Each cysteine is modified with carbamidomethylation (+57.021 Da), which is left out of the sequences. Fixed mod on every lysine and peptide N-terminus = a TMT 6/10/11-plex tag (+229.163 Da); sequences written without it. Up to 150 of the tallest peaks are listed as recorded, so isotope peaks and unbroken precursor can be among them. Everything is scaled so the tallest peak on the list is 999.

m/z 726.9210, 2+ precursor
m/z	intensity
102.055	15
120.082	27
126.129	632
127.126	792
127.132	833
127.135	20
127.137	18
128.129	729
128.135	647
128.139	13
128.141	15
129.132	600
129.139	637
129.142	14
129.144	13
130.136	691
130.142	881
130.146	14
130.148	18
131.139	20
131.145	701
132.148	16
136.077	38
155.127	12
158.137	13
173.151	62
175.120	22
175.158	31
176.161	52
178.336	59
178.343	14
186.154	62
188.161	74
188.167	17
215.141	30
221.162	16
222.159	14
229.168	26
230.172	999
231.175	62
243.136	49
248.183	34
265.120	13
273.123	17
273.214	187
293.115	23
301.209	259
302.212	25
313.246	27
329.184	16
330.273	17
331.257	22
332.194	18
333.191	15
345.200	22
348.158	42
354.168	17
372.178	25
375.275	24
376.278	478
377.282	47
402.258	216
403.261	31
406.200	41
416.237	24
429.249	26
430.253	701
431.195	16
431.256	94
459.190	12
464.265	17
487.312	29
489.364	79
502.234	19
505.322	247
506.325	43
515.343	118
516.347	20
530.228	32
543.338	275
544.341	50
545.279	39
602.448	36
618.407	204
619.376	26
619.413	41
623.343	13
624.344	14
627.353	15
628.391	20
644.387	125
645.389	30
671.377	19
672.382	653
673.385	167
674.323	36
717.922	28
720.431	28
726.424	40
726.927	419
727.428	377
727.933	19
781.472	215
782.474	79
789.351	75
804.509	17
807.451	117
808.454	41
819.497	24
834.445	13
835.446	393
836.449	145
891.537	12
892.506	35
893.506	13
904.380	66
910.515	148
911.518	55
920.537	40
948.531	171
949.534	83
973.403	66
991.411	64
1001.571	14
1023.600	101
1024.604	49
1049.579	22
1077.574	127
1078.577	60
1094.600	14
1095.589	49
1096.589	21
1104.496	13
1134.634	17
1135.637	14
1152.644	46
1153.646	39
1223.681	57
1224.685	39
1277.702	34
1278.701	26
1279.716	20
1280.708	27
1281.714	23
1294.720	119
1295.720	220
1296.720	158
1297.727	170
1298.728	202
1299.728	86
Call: AEIEYLEK
Posterior probability: 99%
Formula: C61[13C]8H111N11[15N]2O20; Monoisotopic mass: 1451.8277 Da; Precursor error: -0.2 ppm; Bond coverage: 7 of 7; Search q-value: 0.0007; Neutral mass: 1451.827 Da; Residues whose order the peaks leave open: none
Matched peaks:
| m/z | ion |
|---|---|
| 102.055 | immonium E |
| 126.129 | reporter ion |
| 127.126 | reporter ion |
| 127.132 | reporter ion |
| 127.135 | reporter ion |
| 127.137 | reporter ion |
| 128.129 | reporter ion |
| 128.135 | reporter ion |
| 128.139 | reporter ion |
| 128.141 | reporter ion |
| 129.132 | reporter ion |
| 129.139 | reporter ion |
| 129.142 | reporter ion |
| 129.144 | reporter ion |
| 130.136 | reporter ion |
| 130.142 | reporter ion |
| 130.146 | reporter ion |
| 130.148 | reporter ion |
| 131.139 | reporter ion |
| 131.145 | reporter ion |
| 132.148 | reporter ion isotope |
| 136.077 | immonium Y |
| 215.141 | int(EI-CO) |
| 230.172 | cleaved tag |
| 231.175 | cleaved tag isotope |
| 243.136 | int(EI) |
| 265.120 | int(EY-CO) |
| 273.214 | a1 |
| 293.115 | int(EY) |
| 301.209 | b1 |
| 302.212 | b1 isotope |
| 354.168 | int(EIE-H2O) |
| 372.178 | int(EIE) |
| 376.278 | y1 |
| 377.282 | y1 isotope |
| 402.258 | a2 |
| 403.261 | a2 isotope |
| 406.200 | int(IEY) |
| 430.253 | b2 |
| 431.256 | b2 isotope |
| 487.312 | y2-H2O |
| 505.322 | y2 |
| 506.325 | y2 isotope |
| 515.343 | a3 |
| 516.347 | a3 isotope |
| 543.338 | b3 |
| 544.341 | b3 isotope |
| 618.407 | y3 |
| 619.413 | y3 isotope |
| 644.387 | a4 |
| 645.389 | a4 isotope |
| 672.382 | b4 |
| 673.385 | b4 isotope |
| 717.922 | p-H2O++ |
| 726.927 | p++ |
| 727.428 | p++ isotope |
| 727.933 | p++ 2nd isotope |
| 781.472 | y4 |
| 782.474 | y4 isotope |
| 807.451 | a5 |
| 808.454 | a5 isotope |
| 835.446 | b5 |
| 836.449 | b5 isotope |
| 892.506 | y5-H2O |
| 893.506 | y5-H2O isotope |
| 910.515 | y5 |
| 911.518 | y5 isotope |
| 920.537 | a6 |
| 948.531 | b6 |
| 949.534 | b6 isotope |
| 1023.600 | y6 |
| 1024.604 | y6 isotope |
| 1049.579 | a7 |
| 1077.574 | b7 |
| 1078.577 | b7 isotope |
| 1134.634 | y7-H2O |
| 1135.637 | y7-H2O isotope |
| 1152.644 | y7 |
| 1153.646 | y7 isotope |

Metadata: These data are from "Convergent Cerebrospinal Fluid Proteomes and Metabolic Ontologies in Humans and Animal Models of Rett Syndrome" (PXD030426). Species in the dataset: Homo sapiens and Rattus norvegicus. Protease for the digest: trypsin. Run on Orbitrap Fusion Lumos, fragmented with HCD.